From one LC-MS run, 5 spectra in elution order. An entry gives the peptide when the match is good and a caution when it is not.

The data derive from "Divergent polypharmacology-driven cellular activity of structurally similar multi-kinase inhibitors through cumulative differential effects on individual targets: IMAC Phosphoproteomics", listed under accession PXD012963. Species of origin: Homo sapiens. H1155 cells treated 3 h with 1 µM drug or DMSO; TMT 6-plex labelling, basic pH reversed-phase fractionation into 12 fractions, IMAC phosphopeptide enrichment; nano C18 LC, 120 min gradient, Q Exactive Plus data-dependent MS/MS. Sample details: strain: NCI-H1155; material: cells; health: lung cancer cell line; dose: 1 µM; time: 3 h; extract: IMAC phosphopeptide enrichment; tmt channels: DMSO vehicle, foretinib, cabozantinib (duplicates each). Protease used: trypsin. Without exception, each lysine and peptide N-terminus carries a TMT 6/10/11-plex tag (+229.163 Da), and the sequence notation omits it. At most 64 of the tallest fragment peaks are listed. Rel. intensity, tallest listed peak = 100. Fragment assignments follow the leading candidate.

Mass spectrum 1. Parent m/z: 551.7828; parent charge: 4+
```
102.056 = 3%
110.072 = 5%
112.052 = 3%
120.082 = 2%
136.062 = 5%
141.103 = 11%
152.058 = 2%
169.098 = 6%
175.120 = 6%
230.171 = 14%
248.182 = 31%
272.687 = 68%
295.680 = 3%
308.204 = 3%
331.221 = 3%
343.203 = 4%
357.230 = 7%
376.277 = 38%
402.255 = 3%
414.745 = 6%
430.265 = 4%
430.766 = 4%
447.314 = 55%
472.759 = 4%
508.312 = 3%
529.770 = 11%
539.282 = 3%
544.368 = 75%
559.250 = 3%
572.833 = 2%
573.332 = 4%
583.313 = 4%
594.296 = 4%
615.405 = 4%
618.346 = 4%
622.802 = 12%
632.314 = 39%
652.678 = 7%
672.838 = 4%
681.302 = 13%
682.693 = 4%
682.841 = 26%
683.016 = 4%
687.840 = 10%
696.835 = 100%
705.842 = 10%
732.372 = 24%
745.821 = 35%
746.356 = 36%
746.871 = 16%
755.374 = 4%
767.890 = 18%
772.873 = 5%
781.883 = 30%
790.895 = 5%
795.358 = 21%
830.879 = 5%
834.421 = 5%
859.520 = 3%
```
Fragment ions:
376.277	y1 +K
447.314	y2 +A
544.368	y3 +P
272.687	y3 2+
615.405	y4 +A
308.204	y4 2+
331.221	b1 +T
402.255	b2 +A
681.302	b10 2+
745.821	b11 2+ +E
795.358	b12 2+ +V
830.879	b13 2+ +A
618.346	b4-H3PO4
834.421	b6-H3PO4
539.282	b8-H3PO4 2+
632.314	b10-H3PO4 2+
696.835	b11-H3PO4 2+
781.883	b13-H3PO4 2+
141.103	int(AP-CO)
169.098	int(AP)
102.056	imm(E)
120.082	imm(F)
230.171	tag ion
Candidate peptides:
1. TAS[+79.9663]FSESRADEVAPAK | fair
2. TASFS[+79.9663]ESRADEVAPAK | speculative
3. TASFSES[+79.9663]RADEVAPAK | speculative

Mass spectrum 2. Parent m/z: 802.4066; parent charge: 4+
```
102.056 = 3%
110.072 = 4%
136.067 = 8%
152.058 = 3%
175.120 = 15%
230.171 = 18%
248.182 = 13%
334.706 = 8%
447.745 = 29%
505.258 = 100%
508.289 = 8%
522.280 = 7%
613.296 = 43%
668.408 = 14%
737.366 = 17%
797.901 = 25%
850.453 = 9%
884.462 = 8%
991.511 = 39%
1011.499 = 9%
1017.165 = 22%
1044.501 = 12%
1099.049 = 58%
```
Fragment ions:
175.120	y1 +R
508.289	y4 +GYL
447.745	y7 2+ +RTE
505.258	y8 2+ +D
613.296	y10 2+ +TD
522.280	b2 +YE
737.366	b4 +SQ
850.453	b5 +L
884.462	b11 2+
991.511	b13 2+ +VD
1011.499	b22 3+
797.901	precursor-H2O 4+
102.056	imm(E)
230.171	tag ion
Candidate peptides:
1. YESQLSTNEEKVDTDDRTEGYLR | good
Formula: C130[13C]8H218N34[15N]2O51; Matched intensity: 70%; Order taken from the database: Y1-E2, S3-Q4, S6-K11, V12-D13, T14-D15, R17-E19, G20-L22

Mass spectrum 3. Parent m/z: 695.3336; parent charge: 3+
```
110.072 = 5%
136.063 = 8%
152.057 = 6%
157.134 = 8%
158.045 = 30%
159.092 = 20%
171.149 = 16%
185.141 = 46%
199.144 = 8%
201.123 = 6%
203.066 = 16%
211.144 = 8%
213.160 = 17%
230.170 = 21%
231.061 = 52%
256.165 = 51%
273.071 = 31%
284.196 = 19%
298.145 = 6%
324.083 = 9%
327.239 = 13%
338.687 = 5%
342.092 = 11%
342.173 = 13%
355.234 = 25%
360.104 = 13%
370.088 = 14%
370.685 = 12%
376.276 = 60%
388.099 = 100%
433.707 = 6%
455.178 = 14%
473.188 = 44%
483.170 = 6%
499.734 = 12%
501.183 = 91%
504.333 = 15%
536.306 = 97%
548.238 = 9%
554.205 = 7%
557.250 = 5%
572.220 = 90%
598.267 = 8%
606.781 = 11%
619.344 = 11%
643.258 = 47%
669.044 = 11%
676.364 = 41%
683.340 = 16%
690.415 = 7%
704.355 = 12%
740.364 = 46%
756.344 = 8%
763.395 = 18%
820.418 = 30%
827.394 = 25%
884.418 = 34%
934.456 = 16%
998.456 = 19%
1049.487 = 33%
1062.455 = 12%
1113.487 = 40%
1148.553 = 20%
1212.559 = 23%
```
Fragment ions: none
Candidate peptides: no reliable match

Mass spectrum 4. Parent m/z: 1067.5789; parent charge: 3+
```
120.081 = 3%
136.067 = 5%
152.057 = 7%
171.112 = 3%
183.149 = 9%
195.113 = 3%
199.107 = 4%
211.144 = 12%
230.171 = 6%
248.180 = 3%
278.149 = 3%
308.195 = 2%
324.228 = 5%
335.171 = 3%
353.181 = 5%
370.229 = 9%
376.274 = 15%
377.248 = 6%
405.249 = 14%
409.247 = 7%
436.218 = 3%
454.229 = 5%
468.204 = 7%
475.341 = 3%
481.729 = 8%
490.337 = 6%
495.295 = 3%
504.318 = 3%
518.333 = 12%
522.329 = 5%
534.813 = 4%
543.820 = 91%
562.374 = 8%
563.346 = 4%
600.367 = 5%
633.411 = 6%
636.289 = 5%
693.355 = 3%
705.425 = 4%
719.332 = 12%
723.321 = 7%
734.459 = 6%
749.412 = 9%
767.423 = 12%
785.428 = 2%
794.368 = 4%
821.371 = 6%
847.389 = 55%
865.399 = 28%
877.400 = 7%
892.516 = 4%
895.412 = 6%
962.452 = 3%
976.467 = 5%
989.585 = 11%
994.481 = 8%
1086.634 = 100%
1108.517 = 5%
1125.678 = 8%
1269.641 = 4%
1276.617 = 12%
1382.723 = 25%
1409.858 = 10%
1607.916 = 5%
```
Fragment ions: none
Candidate peptides: unidentified

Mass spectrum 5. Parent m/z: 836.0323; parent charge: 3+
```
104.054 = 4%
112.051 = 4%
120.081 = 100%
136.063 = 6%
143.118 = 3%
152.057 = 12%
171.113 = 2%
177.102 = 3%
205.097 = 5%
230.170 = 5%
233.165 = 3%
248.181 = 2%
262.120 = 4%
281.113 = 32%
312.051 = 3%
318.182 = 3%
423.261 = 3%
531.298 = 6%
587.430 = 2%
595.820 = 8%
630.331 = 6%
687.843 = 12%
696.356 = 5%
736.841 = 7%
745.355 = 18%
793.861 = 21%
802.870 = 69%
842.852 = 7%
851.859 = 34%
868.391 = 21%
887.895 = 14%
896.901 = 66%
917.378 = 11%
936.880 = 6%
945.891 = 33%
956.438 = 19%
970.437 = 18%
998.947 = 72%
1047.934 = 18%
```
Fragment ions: none
Candidate peptides: unassigned